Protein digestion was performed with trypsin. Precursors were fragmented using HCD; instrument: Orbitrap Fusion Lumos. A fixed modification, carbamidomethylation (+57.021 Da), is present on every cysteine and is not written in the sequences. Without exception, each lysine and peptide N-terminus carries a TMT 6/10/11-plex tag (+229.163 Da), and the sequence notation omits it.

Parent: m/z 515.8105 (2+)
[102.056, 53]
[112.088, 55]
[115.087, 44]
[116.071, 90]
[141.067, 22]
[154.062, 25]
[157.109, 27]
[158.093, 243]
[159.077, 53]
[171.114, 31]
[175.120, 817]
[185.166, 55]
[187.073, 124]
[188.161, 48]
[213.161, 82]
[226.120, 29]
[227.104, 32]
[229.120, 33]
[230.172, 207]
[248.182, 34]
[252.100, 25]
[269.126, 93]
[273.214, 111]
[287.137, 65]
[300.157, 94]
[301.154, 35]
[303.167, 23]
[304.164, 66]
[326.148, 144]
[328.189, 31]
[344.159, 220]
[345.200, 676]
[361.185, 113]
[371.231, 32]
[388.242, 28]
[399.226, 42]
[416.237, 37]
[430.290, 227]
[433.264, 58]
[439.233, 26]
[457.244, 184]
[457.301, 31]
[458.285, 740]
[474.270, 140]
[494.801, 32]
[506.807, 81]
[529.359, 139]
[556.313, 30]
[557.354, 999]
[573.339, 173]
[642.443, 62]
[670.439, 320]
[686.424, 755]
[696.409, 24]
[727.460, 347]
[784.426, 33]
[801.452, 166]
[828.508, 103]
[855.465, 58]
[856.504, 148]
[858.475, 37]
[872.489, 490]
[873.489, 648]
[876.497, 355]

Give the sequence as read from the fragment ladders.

With a charge of 2+, the precursor at m/z 515.8105 amounts to 1029.606 Da as a neutral molecule.

Reading from the C-terminal end, the y series starts at water plus a proton (19.018):
y1 175.120: +156.102 = R
y2 304.164: +129.044 = E
y3 361.185: +57.021 = G
y4 474.270: +113.085 = L/I
y5 573.339: +99.069 = V
y6 686.424: +113.085 = L/I
Last y -> MH+ (whole peptide): 344.19 = D with the terminal +229.16

From a start of one proton (1.007), the b ions read from the N-terminal end:
b1 345.200: +344.193 = D with the terminal +229.16
b2 458.285: +113.085 = L/I
b3 557.354: +99.069 = V
b4 670.439: +113.085 = L/I
b5 727.460: +57.021 = G
b6 856.504: +129.044 = E
Last b ion to MH+ minus water: 156.10 = R

For the matched peptide, DIVLGER, the calculated mass is 1029.602 Da. These steps cannot tell L from I.

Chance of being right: 0.99
Interpreted peaks: 102.056 (E immonium) | 112.088 (R-NH3 immonium) | 157.109 (y1-H2O) | 158.093 (y1-NH3) | 159.077 (int(GE-CO)) | 171.114 (int(LG)) | 175.120 (y1) | 185.166 (int(IV-CO)) | 187.073 (int(GE)) | 213.161 (int(IV)) | 230.172 (cleaved tag) | 287.137 (y2-NH3) | 300.157 (int(LGE)) | 304.164 (y2) | 344.159 (y3-NH3) | 345.200 (b1) | 361.185 (y3) | 399.226 (int(VLGE)) | 430.290 (a2) | 457.244 (y4-NH3) | 458.285 (b2) | 474.270 (y4) | 506.807 (parent-H2O(2+)) | 529.359 (a3) | 556.313 (y5-NH3) | 557.354 (b3) | 573.339 (y5) | 642.443 (a4) | 670.439 (b4) | 686.424 (y6) | 727.460 (b5) | 828.508 (a6) | 856.504 (b6)